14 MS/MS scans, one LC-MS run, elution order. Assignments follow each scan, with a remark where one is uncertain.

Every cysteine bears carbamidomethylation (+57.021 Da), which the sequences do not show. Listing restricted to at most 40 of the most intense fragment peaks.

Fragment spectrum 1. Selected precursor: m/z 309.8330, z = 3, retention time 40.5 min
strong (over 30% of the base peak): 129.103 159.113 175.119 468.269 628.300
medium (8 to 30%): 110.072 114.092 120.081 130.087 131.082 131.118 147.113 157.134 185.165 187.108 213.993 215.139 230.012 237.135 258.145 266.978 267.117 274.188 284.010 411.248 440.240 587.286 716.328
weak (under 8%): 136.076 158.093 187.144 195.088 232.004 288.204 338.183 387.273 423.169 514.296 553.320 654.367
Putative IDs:
  SVLCGHVR - high
Measured neutral mass: 926.477 Da
Fragment ions: 159.11 [a2]; 468.27 [y4]; 628.30 [y5]; 175.12 [y1]; 110.07 [immonium H]; 274.19 [y2]; 411.25 [y3]; 237.14 [internal HV]; 187.11 [b2]; 195.09 [internal GH]; 158.09 [y1-NH3]

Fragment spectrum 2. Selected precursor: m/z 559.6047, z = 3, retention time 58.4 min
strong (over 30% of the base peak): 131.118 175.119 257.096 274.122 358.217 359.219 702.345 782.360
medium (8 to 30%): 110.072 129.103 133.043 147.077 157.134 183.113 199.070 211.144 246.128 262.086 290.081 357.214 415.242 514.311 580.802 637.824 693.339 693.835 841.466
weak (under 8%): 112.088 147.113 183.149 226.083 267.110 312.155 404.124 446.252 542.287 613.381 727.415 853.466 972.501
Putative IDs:
  LCENGNMNNVVTRR - fairly high
Measured neutral mass: 1675.792 Da
Fragment ions: 274.12 [b2]; 702.35 [y12++]; 782.36 [y13++]; 175.12 [y1]; 246.13 [a2]; 133.04 [immonium C(cam)]; 637.82 [y11++]; 514.31 [y4-NH3]; 415.24 [y3-NH3]; 262.09 [internal CE-CO]; 290.08 [internal CE]; 693.84 [y12-NH3++]; 841.47 [y7-NH3]; 580.80 [y10++]; 693.34 [y12-H2O++]; 727.42 [y6-NH3]; 112.09 [immonium R-NH3]; 613.38 [y5-NH3]; 972.50 [y8-NH3]; 404.12 [internal CEN]

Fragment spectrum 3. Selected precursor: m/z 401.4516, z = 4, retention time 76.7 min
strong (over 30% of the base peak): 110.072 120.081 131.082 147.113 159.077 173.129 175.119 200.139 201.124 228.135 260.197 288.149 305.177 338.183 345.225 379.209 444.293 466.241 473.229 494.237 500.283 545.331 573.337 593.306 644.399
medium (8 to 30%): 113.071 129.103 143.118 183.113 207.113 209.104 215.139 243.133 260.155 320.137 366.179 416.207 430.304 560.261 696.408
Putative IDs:
  RMQGSLEAHVN[Deamidated]GFR - high
Measured neutral mass: 1601.777 Da
Fragment ions: 494.24 [y4]; 110.07 [immonium H]; 288.15 [b2]; 175.12 [y1]; 379.21 [y3]; 593.31 [y5]; 120.08 [immonium F]; 473.23 [b4]; 560.26 [b5]; 260.16 [a2]; 416.21 [b3]

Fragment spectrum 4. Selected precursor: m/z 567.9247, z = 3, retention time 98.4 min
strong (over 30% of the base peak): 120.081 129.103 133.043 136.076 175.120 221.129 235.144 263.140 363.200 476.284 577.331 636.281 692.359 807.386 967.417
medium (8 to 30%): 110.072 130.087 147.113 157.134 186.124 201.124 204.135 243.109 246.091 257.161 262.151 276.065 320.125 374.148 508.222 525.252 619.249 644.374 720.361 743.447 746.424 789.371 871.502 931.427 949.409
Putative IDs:
  VYMNQVCDDTITSR - high
Measured neutral mass: 1700.752 Da
Fragment ions: 363.20 [y3]; 967.42 [y8]; 136.08 [immonium Y]; 476.28 [y4]; 577.33 [y5]; 807.39 [y7]; 235.14 [a2]; 692.36 [y6]; 175.12 [y1]; 133.04 [immonium C(cam)]; 263.14 [b2]; 636.28 [b5]; 374.15 [internal MNQ]; 243.11 [internal NQ]; 949.41 [y8-H2O]; 276.07 [internal CD]; 262.15 [y2]; 789.37 [y7-H2O]; 508.22 [b4]; 246.09 [internal MN]

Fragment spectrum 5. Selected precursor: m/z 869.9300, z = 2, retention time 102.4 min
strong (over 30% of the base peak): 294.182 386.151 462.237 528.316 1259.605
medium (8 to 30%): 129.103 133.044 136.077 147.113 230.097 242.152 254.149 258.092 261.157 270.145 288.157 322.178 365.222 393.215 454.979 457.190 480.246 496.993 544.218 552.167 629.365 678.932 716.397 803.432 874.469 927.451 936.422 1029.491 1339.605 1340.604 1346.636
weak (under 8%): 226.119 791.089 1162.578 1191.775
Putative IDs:
  [Gln->pyro-Glu]-QPLASPCQASSTPGLNK - high
Measured neutral mass: 1737.845 Da
Fragment ions: 1259.61 [y12]; 528.32 [y5]; 386.15 [internal PCQ]; 294.18 [a3]; 462.24 [b5-H2O]; 129.10 [y1-H2O]; 480.25 [b5]; 544.22 [internal PCQAS]; 803.43 [y8]; 874.47 [y9]; 258.09 [internal PC]; 261.16 [y2]; 322.18 [b3]; 147.11 [y1]; 393.22 [b4]; 629.37 [y6]; 1346.64 [y13]; 716.40 [y7]; 365.22 [a4]; 133.04 [immonium C(cam)]; 457.19 [internal PCQA]; 936.42 [b9]; 230.10 [internal PC-CO]

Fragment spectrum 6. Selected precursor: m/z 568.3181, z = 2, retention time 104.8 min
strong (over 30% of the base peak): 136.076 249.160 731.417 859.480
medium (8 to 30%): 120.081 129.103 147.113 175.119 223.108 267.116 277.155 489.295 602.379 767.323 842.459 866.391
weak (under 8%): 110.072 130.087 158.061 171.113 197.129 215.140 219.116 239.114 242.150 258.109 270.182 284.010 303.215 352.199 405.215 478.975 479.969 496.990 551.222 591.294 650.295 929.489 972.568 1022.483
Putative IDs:
  YIQELWRK - high
Measured neutral mass: 1134.622 Da
Fragment ions: 249.16 [a2]; 859.48 [y6]; 136.08 [immonium Y]; 731.42 [y5]; 602.38 [y4]; 842.46 [y6-NH3]; 489.30 [y3]; 129.10 [y1-H2O]; 277.16 [b2]; 147.11 [y1]; 303.22 [y2]; 972.57 [y7]; 258.11 [internal QE]; 242.15 [internal IQ]; 405.22 [b3]; 130.09 [y1-NH3]

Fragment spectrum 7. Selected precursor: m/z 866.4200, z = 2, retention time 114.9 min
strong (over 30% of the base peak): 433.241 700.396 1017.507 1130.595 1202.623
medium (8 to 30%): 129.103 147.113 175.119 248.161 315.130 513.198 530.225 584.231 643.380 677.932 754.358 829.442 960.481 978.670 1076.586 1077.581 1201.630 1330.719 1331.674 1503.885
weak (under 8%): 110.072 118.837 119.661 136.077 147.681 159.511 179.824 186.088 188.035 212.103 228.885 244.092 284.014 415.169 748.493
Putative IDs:
  AASGN[Deamidated]EALGMEGPLGQTK - low
  AASGNEALGMEGPLGQTK picked at isotope +1 - low
Measured neutral mass: 1730.825 Da
Fragment ions (top candidate): 1017.51 [y10]; 700.40 [y7]; 1130.60 [y11]; 1202.62 [y12 isotope]; 433.24 [y4]; 1201.63 [y12]; 829.44 [y8]; 643.38 [y6]; 129.10 [y1-H2O]; 584.23 [b7-H2O]; 960.48 [y9]; 513.20 [b6-H2O]; 147.11 [y1]; 248.16 [y2]; 415.17 [internal MEGP]; 212.10 [b3-H2O]; 186.09 [internal GQ]

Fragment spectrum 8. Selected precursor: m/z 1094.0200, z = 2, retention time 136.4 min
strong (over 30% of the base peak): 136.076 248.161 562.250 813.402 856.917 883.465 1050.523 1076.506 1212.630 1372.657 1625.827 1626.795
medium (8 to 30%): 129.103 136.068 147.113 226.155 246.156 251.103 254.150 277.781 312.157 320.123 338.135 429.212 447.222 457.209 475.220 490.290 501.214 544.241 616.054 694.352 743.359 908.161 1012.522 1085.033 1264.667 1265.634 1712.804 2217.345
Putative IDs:
  [Gln->pyro-Glu]-QISYSPGVCSIEHQQEITK - fairly high
Measured neutral mass: 2186.025 Da
Fragment ions: 136.08 [immonium Y]; 813.40 [y14++]; 1372.66 [y11]; 562.25 [b5]; 248.16 [y2]; 856.92 [y15++]; 1212.63 [y10]; 883.47 [y7]; 475.22 [b4]; 457.21 [b4-H2O]; 129.10 [y1-H2O]; 1012.52 [y8]; 501.21 [internal PGVCS]; 1712.80 [y15]; 447.22 [a4]; 1085.03 [precursor-H2O++]; 490.29 [y4]; 147.11 [y1]; 312.16 [b3]; 544.24 [b5-H2O]; 320.12 [internal SYS-H2O]; 251.10 [internal SY]; 254.15 [internal PGV]; 338.14 [internal SYS]

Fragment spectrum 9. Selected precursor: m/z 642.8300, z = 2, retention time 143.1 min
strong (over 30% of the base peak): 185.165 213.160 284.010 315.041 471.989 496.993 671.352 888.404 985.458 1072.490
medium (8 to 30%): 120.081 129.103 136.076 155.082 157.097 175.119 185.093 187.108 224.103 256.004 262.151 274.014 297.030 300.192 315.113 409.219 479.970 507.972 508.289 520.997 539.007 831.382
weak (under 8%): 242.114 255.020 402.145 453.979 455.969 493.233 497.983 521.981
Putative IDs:
  LVSPGCYVFSR - fairly high
Measured neutral mass: 1283.645 Da
Fragment ions: 185.17 [a2]; 985.46 [y8]; 1072.49 [y9]; 213.16 [b2]; 888.40 [y7]; 671.35 [y5]; 831.38 [y6]; 508.29 [y4]; 157.10 [internal SP-CO]; 409.22 [y3]; 300.19 [b3]; 185.09 [internal SP]; 175.12 [y1]; 136.08 [immonium Y]; 120.08 [immonium F]; 315.11 [internal PGC]; 224.10 [internal SPG-H2O]; 262.15 [y2]; 187.11 [internal VS]; 155.08 [internal PG]; 493.23 [y8++]; 242.11 [internal SPG]; 402.15 [internal SPGC]

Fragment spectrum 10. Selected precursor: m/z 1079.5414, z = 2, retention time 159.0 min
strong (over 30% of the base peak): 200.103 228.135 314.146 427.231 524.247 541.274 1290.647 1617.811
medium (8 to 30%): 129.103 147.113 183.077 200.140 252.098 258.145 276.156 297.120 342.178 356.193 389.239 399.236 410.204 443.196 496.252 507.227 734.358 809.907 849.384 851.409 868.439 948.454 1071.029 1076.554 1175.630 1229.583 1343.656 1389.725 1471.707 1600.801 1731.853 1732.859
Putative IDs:
  AQNLNPMVDVKVDTEDIEK - high
Measured neutral mass: 2157.068 Da
Fragment ions: 1617.81 [y14]; 314.15 [b3]; 200.10 [b2]; 1290.65 [y11]; 541.27 [b5]; 427.23 [b4]; 524.25 [b5-NH3]; 228.14 [internal NL]; 399.24 [a4]; 1732.86 [y15 isotope]; 342.18 [internal NLN]; 849.38 [y7]; 1731.85 [y15]; 734.36 [y6]; 1076.55 [y9]; 276.16 [y2]; 389.24 [y3]; 443.20 [internal PMVD]; 258.15 [y2-H2O]; 948.45 [y8]; 200.14 [internal NL-CO]; 129.10 [y1-H2O]; 1389.73 [y12]; 147.11 [y1]; 183.08 [b2-NH3]; 297.12 [b3-NH3]; 868.44 [b8]; 356.19 [internal QNL]; 851.41 [b8-NH3]; 410.20 [b4-NH3]; 1071.03 [precursor-NH3++]

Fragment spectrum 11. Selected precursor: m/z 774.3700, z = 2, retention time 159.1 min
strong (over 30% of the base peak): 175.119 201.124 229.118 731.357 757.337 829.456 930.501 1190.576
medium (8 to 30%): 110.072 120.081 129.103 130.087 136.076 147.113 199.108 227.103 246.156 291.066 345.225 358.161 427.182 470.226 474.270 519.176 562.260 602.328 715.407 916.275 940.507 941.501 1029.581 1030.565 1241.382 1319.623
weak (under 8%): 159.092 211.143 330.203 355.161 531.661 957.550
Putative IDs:
  DLECVTNLQEVAR picked at isotope +1 - low
  DLECVTN[Deamidated]LQEVAR - very low
Measured neutral mass: 1546.725 Da (M+1 peak)
Fragment ions (top candidate): 201.12 [a2]; 930.50 [y8]; 229.12 [b2]; 175.12 [y1]; 829.46 [y7]; 358.16 [b3]; 602.33 [y5]; 1029.58 [y9]; 246.16 [y2]; 715.41 [y6]; 345.23 [y3]; 474.27 [y4]

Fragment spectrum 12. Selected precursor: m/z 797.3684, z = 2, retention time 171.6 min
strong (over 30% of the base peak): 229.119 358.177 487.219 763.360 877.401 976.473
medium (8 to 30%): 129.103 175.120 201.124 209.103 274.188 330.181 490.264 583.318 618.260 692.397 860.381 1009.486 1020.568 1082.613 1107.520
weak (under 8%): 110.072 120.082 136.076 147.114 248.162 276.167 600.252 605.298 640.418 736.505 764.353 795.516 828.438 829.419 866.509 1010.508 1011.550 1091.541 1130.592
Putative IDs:
  [Gln->pyro-Glu]-QFVEMVNGTDSEVR - high
Measured neutral mass: 1592.722 Da
Fragment ions: 877.40 [y8]; 487.22 [b4]; 976.47 [y9]; 358.18 [b3]; 229.12 [internal VE]; 763.36 [y7]; 490.26 [y4]; 860.38 [y8-NH3]; 330.18 [a3]; 175.12 [y1]; 274.19 [y2]; 201.12 [internal VE-CO]; 618.26 [b5]; 1107.52 [y10]; 120.08 [immonium F]; 600.25 [b5-H2O]

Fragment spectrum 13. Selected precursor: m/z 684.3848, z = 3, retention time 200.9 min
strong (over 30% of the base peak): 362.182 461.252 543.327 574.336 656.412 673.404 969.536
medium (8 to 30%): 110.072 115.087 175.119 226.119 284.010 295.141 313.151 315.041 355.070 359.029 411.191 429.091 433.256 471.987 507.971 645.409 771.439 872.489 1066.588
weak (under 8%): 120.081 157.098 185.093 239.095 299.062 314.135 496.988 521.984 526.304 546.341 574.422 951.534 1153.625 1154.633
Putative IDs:
  [Gln->pyro-Glu]-QLHVLVPQSPPTDLPGLTR - high
Measured neutral mass: 2050.133 Da
Fragment ions: 673.40 [b6]; 574.34 [b5]; 969.54 [y9]; 461.25 [b4]; 543.33 [y5]; 656.41 [y6]; 362.18 [b3]; 1066.59 [y10]; 226.12 [internal PQ]; 771.44 [y7]; 295.14 [internal PQS-H2O]; 411.19 [internal PPTD]; 313.15 [internal PQS]; 872.49 [y8]; 645.41 [a6]; 175.12 [y1]; 433.26 [a4]; 110.07 [immonium H]; 1154.63 [y11 isotope]; 1153.63 [y11]; 185.09 [internal SP]; 157.10 [internal SP-CO]; 526.30 [y5-NH3]; 546.34 [a5]; 314.14 [internal PTD]; 951.53 [y9-H2O]

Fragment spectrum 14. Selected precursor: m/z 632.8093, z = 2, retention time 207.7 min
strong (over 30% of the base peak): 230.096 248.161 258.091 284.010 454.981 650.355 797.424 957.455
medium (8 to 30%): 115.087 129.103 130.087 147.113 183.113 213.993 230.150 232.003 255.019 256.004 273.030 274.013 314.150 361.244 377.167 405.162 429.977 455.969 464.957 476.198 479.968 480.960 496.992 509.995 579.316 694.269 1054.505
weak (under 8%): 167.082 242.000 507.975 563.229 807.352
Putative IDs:
  [Gln->pyro-Glu]-QVPCFASMLTK - high
Measured neutral mass: 1263.604 Da
Fragment ions: 797.42 [y7]; 957.46 [y8]; 650.36 [y6]; 248.16 [y2]; 147.11 [y1]; 579.32 [y5]; 183.11 [a2]; 129.10 [y1-H2O]; 405.16 [internal PCF]; 476.20 [internal PCFA]; 361.24 [y3]; 130.09 [y1-NH3]; 1054.51 [y9]; 230.15 [y2-H2O]; 694.27 [internal PCFASM]; 563.23 [internal PCFAS]

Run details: The sample under study is from Homo sapiens. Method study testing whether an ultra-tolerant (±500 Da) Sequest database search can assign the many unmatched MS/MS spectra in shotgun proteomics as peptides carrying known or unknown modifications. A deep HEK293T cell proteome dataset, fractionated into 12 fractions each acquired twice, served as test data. For digestion, trypsin was used. The spectra were recorded with HCD fragmentation.